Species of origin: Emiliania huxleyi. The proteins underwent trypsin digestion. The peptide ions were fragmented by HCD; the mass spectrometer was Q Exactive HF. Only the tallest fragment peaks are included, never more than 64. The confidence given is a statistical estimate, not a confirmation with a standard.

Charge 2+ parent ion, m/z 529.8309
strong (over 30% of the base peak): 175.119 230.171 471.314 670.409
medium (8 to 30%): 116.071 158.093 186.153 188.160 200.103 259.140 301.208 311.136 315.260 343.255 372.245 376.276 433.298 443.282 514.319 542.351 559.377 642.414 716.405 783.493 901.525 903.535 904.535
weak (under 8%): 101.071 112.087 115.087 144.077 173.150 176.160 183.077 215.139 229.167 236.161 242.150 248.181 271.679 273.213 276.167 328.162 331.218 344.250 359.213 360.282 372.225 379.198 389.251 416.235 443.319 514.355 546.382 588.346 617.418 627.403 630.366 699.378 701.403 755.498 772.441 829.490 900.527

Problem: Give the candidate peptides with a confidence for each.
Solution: [TMT6plex]-LQAQLTR - 0.99

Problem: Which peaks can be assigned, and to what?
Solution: 101.071 [immonium Q], 112.087 [immonium R-NH3], 158.093 [y1-NH3], 175.119 [y1], 200.103 [int. QA], 215.139 [int. LT], 230.171 [intact tag], 242.150 [int. QL], 259.140 [y2-NH3], 276.167 [y2], 315.260 [a1], 328.162 [int. QAQ], 343.255 [b1], 372.225 [y3-NH3], 389.251 [y3], 443.319 [a2], 471.314 [b2], 514.355 [a3], 542.351 [b3], 588.346 [y5], 642.414 [a4], 670.409 [b4], 699.378 [y6-NH3], 716.405 [y6], 755.498 [a5], 783.493 [b5]

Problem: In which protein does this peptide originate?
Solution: PDZ domain-containing protein (EMIHUDRAFT_466844, R1DSN7), residues 218 to 224 (other genes whose proteins hold it: 2).

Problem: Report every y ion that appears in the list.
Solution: y1, y2, y3, y5 and y6.

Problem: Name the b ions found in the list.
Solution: b1, b2, b3, b4 and b5.

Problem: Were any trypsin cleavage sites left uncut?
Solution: Missed cleavages: none.